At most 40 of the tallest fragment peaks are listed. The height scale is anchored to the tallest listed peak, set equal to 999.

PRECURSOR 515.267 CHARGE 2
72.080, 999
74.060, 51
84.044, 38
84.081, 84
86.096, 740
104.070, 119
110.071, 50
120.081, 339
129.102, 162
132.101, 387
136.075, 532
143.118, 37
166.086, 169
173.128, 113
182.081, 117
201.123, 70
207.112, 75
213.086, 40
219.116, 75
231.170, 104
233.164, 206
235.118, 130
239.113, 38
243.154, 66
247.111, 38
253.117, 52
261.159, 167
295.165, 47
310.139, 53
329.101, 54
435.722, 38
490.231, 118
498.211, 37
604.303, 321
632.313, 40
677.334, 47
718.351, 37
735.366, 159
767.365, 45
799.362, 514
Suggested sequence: M[+15.9949]VKDPPDVL, 0.98
Share of listed intensity explained: 51%
Bond coverage: 4 of 8
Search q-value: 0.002
Protein match: Zinc finger RNA-binding protein (ZFR, Q96KR1)
Taxon: Homo sapiens
Residues the ladder does not order: M1-V2, K3-D4, P5-D7
Ion assignments: imm(V) (72.08), imm(L/I) (86.10), b7+ (799.36), y1+ (132.10), b7-CH4SO+ (735.37), b4+ (490.23), y2+ (231.17), imm(K-NH3) (84.08), a2+ (219.12), internal DPP (310.14), internal DP (213.09), b2+ (247.11)

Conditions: Species listed for the study: Homo sapiens and Human immunodeficiency virus 1. The sample: strain: CD4.221-C*12:02; material: B lymphoblastoid cells; treatment: HIV-1 NL4-3 infection; genotype: virus wild type; time: 3 days post infection; extract: HLA class I peptides (W6/32 immunoprecipitation); fraction: even fraction pool. No protease was used to prepare these peptides. The data come from Q Exactive HF.